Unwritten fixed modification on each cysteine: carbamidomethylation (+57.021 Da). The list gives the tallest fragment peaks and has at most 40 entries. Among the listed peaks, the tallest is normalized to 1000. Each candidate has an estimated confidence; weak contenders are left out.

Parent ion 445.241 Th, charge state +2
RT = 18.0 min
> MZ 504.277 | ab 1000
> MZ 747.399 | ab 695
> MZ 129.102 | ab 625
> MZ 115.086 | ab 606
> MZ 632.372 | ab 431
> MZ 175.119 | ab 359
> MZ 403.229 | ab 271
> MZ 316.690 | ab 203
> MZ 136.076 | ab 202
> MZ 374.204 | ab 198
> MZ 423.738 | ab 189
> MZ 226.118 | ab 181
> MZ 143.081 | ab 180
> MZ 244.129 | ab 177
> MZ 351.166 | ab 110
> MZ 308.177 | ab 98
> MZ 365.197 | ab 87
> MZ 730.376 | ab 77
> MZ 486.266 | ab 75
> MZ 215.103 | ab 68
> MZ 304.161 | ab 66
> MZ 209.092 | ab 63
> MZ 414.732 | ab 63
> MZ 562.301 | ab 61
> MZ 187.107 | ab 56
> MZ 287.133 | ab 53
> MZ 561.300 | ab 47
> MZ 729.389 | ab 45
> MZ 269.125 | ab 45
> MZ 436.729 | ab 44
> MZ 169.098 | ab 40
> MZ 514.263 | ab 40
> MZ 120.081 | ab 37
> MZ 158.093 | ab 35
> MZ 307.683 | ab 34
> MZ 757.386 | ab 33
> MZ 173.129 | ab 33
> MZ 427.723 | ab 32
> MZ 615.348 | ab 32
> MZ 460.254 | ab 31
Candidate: (carb)-VDKTVER
Probability: 0.85
Mods: carbamylation on the N-terminus
Molecular formula: C36H64N12O14
Intensity explained: 71%
Cleavages seen: 6 of 6
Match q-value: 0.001
Taxon: Homo sapiens
Order taken from the database: none
Fragment annotation: 175.119: y1, 304.161: y2, 403.229: y3, 504.277: y4, 632.372: y5, 316.690: y5^2+, 747.399: y6, 374.204: y6^2+, 143.081: b1, 244.129: b4^2+, 158.093: y1-NH3, 287.133: y2-NH3, 486.266: y4-H2O, 615.348: y5-NH3, 307.683: y5-H2O^2+, 308.177: y5-NH3^2+, 729.389: y6-H2O, 730.376: y6-NH3, 365.197: y6-H2O^2+, 115.086: a1, 436.729: precursor-NH3^2+

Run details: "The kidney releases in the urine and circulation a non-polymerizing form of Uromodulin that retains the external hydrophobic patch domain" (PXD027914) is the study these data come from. Derived from Homo sapiens. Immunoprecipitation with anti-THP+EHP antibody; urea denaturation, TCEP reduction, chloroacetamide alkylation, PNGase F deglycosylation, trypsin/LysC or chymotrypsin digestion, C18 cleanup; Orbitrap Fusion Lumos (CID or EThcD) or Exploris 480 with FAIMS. Recorded for this sample: material: urine; method: Orbitrap Exploris 480, FAIMS 3 compensation voltages, 180 min gradient. The enzyme used for digestion was trypsin. Fragmentation method: HCD.